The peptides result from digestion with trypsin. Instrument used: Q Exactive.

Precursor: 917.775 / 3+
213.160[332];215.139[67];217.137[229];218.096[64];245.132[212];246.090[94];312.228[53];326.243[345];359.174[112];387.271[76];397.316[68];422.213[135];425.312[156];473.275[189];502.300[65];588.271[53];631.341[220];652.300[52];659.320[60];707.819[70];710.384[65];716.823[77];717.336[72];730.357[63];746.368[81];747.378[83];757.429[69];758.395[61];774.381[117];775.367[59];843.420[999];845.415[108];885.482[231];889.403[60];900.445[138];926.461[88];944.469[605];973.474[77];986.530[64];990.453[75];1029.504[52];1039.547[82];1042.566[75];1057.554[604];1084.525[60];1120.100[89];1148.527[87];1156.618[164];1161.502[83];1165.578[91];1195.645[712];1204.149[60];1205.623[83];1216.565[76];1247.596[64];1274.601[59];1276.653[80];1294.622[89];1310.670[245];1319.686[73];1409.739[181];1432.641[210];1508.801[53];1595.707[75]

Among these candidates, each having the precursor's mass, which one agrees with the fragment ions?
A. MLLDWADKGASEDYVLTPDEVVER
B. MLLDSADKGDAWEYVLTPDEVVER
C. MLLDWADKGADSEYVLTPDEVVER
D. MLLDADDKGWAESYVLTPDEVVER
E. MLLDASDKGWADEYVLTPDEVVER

The answer is MLLDWADKGADSEYVLTPDEVVER, option C. For the b and y ions, the match counts are 16 for A, 14 for B, 18 for C, 14 for D and 14 for E.

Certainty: secure
Annotation: 213.160 = internal VL | 215.139 = internal LT | 217.137 = a2+ | 245.132 = b2+ | 422.213 = y7++ | 502.300 = y4+ | 631.341 = y5+ | 652.300 = b12++ | 659.320 = b5+ | 707.819 = b13-H2O++ | 716.823 = b13++ | 730.357 = b6+ | 746.368 = y6+ | 843.420 = y7+ | 926.461 = y8-H2O+ | 944.469 = y8+ | 973.474 = b8+ | 1039.547 = y9-H2O+ | 1057.554 = y9+ | 1156.618 = y10+ | 1216.565 = b11+ | 1319.686 = y11+ | 1432.641 = b13+ | 1595.707 = b14+